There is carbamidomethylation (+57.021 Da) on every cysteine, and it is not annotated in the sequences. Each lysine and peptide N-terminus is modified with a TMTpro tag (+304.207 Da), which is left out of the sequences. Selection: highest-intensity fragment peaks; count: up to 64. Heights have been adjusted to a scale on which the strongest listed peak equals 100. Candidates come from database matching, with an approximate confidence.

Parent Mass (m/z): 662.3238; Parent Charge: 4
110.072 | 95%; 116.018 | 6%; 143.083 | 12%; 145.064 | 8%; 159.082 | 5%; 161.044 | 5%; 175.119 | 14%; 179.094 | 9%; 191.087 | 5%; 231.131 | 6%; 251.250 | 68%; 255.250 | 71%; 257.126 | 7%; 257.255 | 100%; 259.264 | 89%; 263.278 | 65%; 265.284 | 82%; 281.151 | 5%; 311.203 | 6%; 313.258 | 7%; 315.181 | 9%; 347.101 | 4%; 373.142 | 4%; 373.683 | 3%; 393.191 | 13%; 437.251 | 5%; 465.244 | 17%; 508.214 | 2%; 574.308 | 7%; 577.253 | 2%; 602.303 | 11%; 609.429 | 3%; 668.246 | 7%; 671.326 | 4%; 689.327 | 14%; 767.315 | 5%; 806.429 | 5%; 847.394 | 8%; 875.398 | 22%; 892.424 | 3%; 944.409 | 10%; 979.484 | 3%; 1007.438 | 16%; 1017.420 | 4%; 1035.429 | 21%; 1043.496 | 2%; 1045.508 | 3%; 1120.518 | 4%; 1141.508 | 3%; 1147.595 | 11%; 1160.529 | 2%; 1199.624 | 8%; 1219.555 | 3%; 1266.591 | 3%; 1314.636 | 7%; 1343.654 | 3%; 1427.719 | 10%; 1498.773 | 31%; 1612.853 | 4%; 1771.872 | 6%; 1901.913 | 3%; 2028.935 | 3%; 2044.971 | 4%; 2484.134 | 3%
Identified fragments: {"175.119": "y1 +R", "393.191": "y3 +SM", "508.214": "y4 +D", "668.246": "y5 +C", "767.315": "y6 +V", "1199.624": "y7 +K", "1314.636": "y8 +D", "1427.719": "y9 +L", "1498.773": "y10 +A", "806.429": "y11^2 +I", "1771.872": "y12 +C", "979.484": "y14^2 +GE", "2044.971": "y15 +S", "465.244": "b1 +C", "602.303": "b2 +H", "689.327": "b3 +S", "373.683": "b4^2 +G", "875.398": "b5 +E", "1035.429": "b6 +C", "1219.555": "b8 +IA", "671.326": "b3-H2O", "1017.420": "b6-H2O", "437.251": "a1", "574.308": "a2", "1007.438": "a6", "347.101": "internal GEC", "110.072": "H immonium"}
Putative peptide: CHSGECIALDKVCDSMR [firm, 99%]
Formula: C95[13C]14H182N28[15N]4O35S4 | Theoretical neutral mass: 2645.2679 Da | Explained intensity: 35% | Bond coverage: 15 of 16 | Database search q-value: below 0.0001 | Order not fixed by the main ion series: S15-M16

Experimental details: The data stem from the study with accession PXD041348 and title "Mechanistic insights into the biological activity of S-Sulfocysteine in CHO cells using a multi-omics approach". The sample was prepared from Cricetulus griseus. Conditions of this sample: run type: fraction series; strain: CHO-K1 GS; material: cells; extract: tryptic peptides, high pH reversed-phase fraction; fraction: fraction 3. Proteins were subjected to digestion with trypsin. These spectra were measured on timsTOF Pro.